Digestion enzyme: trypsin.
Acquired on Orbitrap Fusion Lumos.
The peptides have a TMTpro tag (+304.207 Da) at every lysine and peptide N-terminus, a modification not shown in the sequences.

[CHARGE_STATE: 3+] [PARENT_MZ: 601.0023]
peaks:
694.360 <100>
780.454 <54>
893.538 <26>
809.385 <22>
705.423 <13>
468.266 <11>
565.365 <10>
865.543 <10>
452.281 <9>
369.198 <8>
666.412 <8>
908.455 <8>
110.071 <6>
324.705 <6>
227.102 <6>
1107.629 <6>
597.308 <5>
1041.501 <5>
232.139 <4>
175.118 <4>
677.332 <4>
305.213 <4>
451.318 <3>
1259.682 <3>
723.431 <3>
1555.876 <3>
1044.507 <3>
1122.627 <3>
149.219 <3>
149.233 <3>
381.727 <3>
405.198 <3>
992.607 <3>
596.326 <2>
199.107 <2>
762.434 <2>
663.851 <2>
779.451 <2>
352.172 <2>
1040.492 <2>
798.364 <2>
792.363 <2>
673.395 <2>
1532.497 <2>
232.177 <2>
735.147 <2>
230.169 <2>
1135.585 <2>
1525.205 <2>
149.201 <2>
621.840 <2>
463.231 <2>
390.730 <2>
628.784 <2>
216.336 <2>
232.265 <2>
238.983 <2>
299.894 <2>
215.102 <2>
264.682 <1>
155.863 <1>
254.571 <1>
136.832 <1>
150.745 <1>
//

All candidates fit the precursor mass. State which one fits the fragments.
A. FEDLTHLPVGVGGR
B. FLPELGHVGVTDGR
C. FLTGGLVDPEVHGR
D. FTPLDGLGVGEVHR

C
Match counts for b and y ions: 3 for A, 4 for B, 18 for C and 3 for D.

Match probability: 99%
Identified fragments: 694.360 y6 | 780.454 b5 | 893.538 b6 | 809.385 y7 | 705.423 b4-18 | 468.266 y4 | 565.365 b2 | 865.543 a6 | 452.281 b1 | 369.198 y3 | 666.412 b3 | 908.455 y8 | 110.071 immonium H | 227.102 internal PE | 1107.629 b8 | 597.308 y5 | 232.139 y2 | 175.118 y1 | 677.332 y6-17 | 305.213 intact tag | 723.431 b4 | 405.198 y7(2+) | 992.607 b7 | 199.107 internal PE-28 | 352.172 y3-17 | 792.363 y7-17 | 1135.585 y11 | 463.231 internal PEVH | 215.102 internal VD